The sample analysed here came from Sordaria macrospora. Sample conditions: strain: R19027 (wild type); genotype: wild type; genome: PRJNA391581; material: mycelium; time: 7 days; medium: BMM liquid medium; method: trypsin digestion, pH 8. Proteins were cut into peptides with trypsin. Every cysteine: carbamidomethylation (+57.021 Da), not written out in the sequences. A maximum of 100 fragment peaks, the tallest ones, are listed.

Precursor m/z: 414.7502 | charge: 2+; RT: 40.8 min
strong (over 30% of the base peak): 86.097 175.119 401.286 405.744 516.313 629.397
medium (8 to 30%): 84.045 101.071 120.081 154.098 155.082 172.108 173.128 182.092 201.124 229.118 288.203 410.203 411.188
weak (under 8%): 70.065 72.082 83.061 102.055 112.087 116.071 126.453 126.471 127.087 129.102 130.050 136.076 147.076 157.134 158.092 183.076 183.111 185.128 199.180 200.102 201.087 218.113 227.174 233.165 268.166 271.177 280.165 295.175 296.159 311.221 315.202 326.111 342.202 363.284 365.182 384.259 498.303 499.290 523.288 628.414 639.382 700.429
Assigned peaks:
- y1, 175.119
- y2, 288.203
- y3, 401.286
- y4, 516.313
- y5, 629.397
- y5^2+, 315.202
- y6, 700.429
- b2, 200.102
- y1-17, 158.092
- y2-17, 271.177
- y3-17, 384.259
- y4-18, 498.303
- y4-17, 499.290
- b2-18, 182.092
- b2-17, 183.076
- b3-18, 295.175
- b3-17, 296.159
- b4-18, 410.203
- b4-17, 411.188
- b5-18, 523.288
- a1, 101.071
- a2, 172.108
- precursor-18^2+, 405.744
- int AL-28, 157.134
- int AL, 185.128
- int LL-28, 199.180
- int LD-28, 201.124
- int LL, 227.174
- int LD, 229.118
- int LDL, 342.202
- immonium Q-17, 84.045
- immonium L/I, 86.097
- immonium R-17, 112.087
Proposed peptide: QALDLLR, probability 0.99
Modified residues: none
Calculated mass: 827.4865 Da
Mass error: -0.8 ppm
Bonds covered: 6 of 6
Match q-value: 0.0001
Protein match: CNH domain-containing protein (SMACR_02300, A0A8S9A1D7)
Measured neutral mass: 827.486 Da
Order not fixed by the main ion series: none